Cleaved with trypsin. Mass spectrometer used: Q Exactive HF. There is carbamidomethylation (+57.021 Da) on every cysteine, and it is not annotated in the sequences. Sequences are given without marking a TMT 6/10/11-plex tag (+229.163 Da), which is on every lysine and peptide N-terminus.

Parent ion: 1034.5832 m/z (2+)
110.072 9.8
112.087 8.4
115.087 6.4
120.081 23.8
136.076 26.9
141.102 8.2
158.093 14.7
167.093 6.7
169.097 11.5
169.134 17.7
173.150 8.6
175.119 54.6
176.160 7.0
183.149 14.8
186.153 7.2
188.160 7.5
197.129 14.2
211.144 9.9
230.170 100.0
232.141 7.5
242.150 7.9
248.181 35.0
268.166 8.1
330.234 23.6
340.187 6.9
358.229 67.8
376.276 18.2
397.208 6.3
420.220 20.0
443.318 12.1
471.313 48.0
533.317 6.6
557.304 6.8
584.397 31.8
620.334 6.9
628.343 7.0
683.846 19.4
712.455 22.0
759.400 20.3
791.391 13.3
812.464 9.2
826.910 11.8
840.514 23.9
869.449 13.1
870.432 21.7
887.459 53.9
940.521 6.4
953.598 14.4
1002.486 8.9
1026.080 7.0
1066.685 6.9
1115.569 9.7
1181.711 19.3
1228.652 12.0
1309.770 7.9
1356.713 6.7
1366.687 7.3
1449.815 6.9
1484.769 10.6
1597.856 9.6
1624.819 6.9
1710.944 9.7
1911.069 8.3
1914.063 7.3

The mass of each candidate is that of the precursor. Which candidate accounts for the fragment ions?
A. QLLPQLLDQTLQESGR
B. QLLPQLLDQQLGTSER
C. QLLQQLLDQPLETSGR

Choice C (QLLQQLLDQPLETSGR). How many b and y ions match? 8 for A, 7 for B and 21 for C.

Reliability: 0.99
Peak identities: 230.170 = cleaved tag, 358.229 = b(1), 175.119 = y(1), 887.459 = y(8), 471.313 = b(2), 584.397 = b(3), 840.514 = b(5), 330.234 = a(1), 712.455 = b(4), 870.432 = y(8)-NH3, 759.400 = y(7), 420.220 = y(4), 1181.711 = b(8), 183.149 = int. PL-CO, 158.093 = y(1)-NH3, 953.598 = b(6), 869.449 = y(8)-H2O, 443.318 = a(2), 1228.652 = y(11), 1484.769 = y(13), 211.144 = int. PL, 1115.569 = y(10), 1710.944 = y(15), 1597.856 = y(14), 1002.486 = y(9), 112.087 = imm(R-NH3), 242.150 = int. LQ, 1309.770 = b(9), 232.141 = y(2), 1026.080 = precursor-NH3++, 340.187 = int. PLE, 1066.685 = b(7), 1356.713 = y(12)
Looks chimeric with: SYRPEELFDASGAPVAELQAIAPIGDR/3 at m/z 1034.54, with 557.304 = y(5), 628.343 = y(6), 812.464 = y(8), 940.521 = y(9), 1366.687 = b(9), 1449.815 = y(14)